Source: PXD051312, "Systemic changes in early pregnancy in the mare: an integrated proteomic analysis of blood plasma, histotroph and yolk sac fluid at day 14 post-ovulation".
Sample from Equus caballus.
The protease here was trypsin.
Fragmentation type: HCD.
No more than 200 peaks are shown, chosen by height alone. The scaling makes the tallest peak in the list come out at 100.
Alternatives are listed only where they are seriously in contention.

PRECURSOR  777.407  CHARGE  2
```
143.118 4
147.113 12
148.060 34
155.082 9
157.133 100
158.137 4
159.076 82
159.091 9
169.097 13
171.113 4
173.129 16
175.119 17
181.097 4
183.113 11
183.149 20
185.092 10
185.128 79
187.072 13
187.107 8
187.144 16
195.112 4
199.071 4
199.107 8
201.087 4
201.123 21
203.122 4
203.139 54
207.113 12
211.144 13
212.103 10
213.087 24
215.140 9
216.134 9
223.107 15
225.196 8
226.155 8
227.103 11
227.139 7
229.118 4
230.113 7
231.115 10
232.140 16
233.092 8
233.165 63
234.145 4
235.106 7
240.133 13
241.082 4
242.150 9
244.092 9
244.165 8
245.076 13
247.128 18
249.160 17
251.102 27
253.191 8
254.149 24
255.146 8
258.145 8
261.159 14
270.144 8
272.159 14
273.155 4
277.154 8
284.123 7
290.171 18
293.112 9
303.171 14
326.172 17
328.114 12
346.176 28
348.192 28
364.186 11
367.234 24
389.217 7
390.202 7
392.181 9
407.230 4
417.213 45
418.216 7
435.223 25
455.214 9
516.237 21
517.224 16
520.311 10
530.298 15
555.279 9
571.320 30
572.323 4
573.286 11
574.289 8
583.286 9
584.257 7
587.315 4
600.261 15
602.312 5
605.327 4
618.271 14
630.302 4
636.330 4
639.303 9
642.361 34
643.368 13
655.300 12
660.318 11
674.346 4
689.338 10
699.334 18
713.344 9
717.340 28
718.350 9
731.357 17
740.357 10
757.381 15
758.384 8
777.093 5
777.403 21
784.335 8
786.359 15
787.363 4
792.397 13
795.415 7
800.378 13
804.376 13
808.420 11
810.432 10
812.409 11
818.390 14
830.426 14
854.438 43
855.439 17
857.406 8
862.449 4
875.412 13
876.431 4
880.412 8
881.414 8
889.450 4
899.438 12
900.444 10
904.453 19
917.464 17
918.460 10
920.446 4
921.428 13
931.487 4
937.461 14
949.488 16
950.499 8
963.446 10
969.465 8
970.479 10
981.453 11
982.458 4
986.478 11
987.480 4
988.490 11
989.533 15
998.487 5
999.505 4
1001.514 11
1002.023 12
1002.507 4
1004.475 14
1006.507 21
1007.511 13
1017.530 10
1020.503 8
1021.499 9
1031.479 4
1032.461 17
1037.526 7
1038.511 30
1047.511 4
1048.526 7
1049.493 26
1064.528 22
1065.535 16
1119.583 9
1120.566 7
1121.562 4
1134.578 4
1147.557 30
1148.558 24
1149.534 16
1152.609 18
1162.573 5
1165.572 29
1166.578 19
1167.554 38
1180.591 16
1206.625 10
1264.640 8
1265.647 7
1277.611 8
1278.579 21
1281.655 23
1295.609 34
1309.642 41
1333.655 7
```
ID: ALYSLGSKEDTVSAL - 99%
Calculated mass: 1552.7985 Da; Backbone bonds with an ion: 11 of 14; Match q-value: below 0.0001; Protein match: ADP-ribosylhydrolase ARH1 (ADPRH, A0A9L0R9G4); Location: 517-531; Species: Equus caballus; Neutral mass: 1552.799 Da
Fragment matches: y2 at 203.139, y3 at 290.171, y8 at 862.449, y10 at 1006.507, y11 at 1119.583, y12 at 1206.625, b2 at 185.128, b3 at 348.192, b4 at 435.223, b6 at 605.327, b9 at 949.488, b10 at 1064.528, b11 at 1165.572, b11^2+ at 583.286, b12 at 1264.640, y3-H2O at 272.159, y10-H2O at 988.490, b4-H2O at 417.213, b5-H2O at 530.298, b6-H2O at 587.315, b7-H2O at 674.346, b9-H2O at 931.487, b10-NH3 at 1047.511, b11-H2O at 1147.557, b13-H2O at 1333.655, a2 at 157.133, a4 at 407.230, precursor^2+ at 777.403, int(SLG-H2O) at 240.133, int(GSK-H2O) at 255.146, int(SLG) at 258.145, int(GSK) at 273.155, int(LYS-H2O) at 346.176, int(LYS) at 364.186, a2 M+1 at 158.137, b4-H2O M+1 at 418.216, b9 M+1 at 950.499, y10 M+1 at 1007.511, b10 M+1 at 1065.535, b11-H2O M+1 at 1148.558, b11 M+1 at 1166.578, b12 M+1 at 1265.647